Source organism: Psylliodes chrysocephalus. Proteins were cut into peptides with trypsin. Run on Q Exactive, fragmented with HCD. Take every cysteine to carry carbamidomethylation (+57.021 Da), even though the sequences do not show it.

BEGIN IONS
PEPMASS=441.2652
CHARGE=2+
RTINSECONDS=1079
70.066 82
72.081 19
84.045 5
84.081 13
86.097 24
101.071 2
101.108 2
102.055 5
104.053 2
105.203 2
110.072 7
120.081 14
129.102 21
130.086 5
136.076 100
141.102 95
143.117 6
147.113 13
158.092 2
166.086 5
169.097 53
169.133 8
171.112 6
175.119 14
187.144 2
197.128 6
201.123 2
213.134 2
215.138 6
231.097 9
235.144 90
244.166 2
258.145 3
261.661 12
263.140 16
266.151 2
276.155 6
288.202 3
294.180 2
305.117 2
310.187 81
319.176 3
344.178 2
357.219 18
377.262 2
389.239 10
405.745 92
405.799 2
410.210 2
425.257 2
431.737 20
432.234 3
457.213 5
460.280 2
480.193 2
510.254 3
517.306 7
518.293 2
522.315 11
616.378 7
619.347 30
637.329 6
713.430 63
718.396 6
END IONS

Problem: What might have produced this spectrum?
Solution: APPVQTIR
Confidence: confident

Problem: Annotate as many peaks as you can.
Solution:
175.119: y1
288.202: y2
517.306: y4
616.378: y5
713.430: y6
357.219: y6++
405.745: y7++
169.097: b2
266.151: b3
158.092: y1-NH3
141.102: a2
169.133: int. PV-CO
187.144: int. TI-CO
197.128: int. PV
215.138: int. TI
294.180: int. PPV
70.066: P immonium
72.081: V immonium
84.045: Q-NH3 immonium
86.097: L/I immonium
101.071: Q immonium

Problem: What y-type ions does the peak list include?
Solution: y1, y2, y4, y5, y6 and y7.

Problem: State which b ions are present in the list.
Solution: b2 and b3.

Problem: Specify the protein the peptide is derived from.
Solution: Uncharacterized protein (PSYICH_LOCUS5490, A0A9P0G9A7), residues 99 to 106.

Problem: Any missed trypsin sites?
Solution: None were missed.